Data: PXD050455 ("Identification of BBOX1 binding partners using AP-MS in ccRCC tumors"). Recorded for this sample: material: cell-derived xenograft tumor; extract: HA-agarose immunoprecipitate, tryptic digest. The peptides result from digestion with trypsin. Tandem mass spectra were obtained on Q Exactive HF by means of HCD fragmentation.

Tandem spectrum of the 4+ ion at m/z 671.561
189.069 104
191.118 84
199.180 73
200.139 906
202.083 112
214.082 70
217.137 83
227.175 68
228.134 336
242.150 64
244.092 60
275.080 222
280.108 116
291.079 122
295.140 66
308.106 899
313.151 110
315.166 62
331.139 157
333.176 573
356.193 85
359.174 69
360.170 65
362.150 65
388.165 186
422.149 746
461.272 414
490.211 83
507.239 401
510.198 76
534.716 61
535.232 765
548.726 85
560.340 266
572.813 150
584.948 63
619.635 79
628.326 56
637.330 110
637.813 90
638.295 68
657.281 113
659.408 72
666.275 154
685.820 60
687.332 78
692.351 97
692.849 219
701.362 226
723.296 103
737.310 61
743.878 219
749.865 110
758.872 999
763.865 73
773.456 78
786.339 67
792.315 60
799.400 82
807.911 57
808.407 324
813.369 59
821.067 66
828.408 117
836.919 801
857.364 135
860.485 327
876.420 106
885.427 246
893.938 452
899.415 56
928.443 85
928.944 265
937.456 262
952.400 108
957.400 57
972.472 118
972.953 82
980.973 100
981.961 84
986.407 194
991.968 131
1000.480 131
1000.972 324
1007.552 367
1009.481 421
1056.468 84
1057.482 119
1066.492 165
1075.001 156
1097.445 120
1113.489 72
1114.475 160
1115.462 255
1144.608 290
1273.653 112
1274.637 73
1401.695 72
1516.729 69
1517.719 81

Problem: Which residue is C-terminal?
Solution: Lysine [K].

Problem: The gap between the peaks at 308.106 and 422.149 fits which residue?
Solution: That is a gap of 114.043, so it matches asparagine (N) (residue mass 114.043).

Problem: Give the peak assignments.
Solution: y3 +GEK (333.176), y4 +K (461.272), y5 +V (560.340), y6 +V (659.408), y7 +N (773.456), y8 +S (860.485), y9 +F (1007.552), y10 +H (1144.608), y10(2+) (572.813), y11 +E (1273.653), y11(2+) (637.330), y12(2+) +Q (701.362), y13 +D (1516.729), y13(2+) (758.872), y14(2+) +V (808.407), y15(2+) +G (836.919), y16(2+) +N (893.938), y17(2+) +S (937.456), y18(2+) +S (980.973), y19(2+) +G (1009.481), y20(2+) +M (1075.001), b2 +FC(+57.02) (308.106), b3 +N (422.149), b4 +I (535.232), b5 +M (666.275), b6 +G (723.296), y3-18 (315.166), y11-18(2+) (628.326), y12-18(2+) (692.351), y12-17(2+) (692.849), y13-18(2+) (749.865), y14-18(2+) (799.400), y15-17(2+) (828.408), y16-17(2+) (885.427), y17-18(2+) (928.443), y17-17(2+) (928.944), y19-18(2+) (1000.480), y19-17(2+) (1000.972), y20-17(2+) (1066.492), b7-18 (792.315), a2 (280.108), a4 (507.239), internal-MG (189.069), internal-NI-28 (200.139), internal-SN (202.083), internal-NI (228.134), internal-DQ (244.092), internal-C(+57.02)N (275.080), internal-NIM (359.174), internal-C(+57.02)NI (388.165), internal-DQEH (510.198), y13 iso1 (1517.719)

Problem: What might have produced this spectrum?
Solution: FC(+57.02)NIMGSSNGVDQEHFSNVVKGEK, 99%